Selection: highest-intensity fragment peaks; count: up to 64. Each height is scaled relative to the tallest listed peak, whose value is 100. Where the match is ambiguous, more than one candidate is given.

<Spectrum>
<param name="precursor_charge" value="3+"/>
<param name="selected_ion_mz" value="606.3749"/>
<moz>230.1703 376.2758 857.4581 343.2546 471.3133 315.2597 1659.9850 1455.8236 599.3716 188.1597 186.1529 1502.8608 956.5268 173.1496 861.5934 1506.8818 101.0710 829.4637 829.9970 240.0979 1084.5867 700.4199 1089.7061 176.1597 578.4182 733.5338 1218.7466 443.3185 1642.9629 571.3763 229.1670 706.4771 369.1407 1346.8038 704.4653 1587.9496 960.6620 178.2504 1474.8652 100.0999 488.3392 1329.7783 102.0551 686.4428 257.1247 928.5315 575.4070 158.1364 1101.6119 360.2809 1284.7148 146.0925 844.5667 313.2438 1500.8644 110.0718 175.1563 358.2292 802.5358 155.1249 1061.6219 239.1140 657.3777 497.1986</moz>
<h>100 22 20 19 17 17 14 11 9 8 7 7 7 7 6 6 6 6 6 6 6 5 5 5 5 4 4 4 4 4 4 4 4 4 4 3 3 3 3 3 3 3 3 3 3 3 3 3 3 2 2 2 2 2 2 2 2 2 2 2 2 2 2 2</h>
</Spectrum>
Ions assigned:
376.2758 → y1+ +K(+229.16)
733.5338 → y2+ +K(+229.16)
861.5934 → y3+ +Q
960.6620 → y4+ +V
1089.7061 → y5+ +E
1218.7466 → y6+ +E
1346.8038 → y7+ +Q
1474.8652 → y8+ +Q
343.2546 → b1+ +(+229.16)-L
471.3133 → b2+ +Q
599.3716 → b3+ +Q
857.4581 → b5+ +EE
956.5268 → b6+ +V
1084.5867 → b7+ +Q
844.5667 → y3-NH3+
1329.7783 → y7-NH3+
315.2597 → a1+
443.3185 → a2+
571.3763 → a3+
829.4637 → a5+
928.5315 → a6+
101.0710 → immonium Q
102.0551 → immonium E
230.1703 → whole tag
Leading candidate: (+229.16)-LQQEEVQK(+229.16)K(+229.16)
Certainty: secure, 99%
Monoisotopic mass: 1816.1027 Da | Error: +0.1 ppm | Protein: Kinectin (KTN1, Q86UP2) | Residues: 469-477 | Organism: Homo sapiens | Precursor neutral mass: 1816.103 Da

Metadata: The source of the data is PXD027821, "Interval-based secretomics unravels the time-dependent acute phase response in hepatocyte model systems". The sample was prepared from Homo sapiens. Recorded for this sample: material: secretome (cell culture supernatant). Peptides were generated by digestion with trypsin. Acquired on Q Exactive.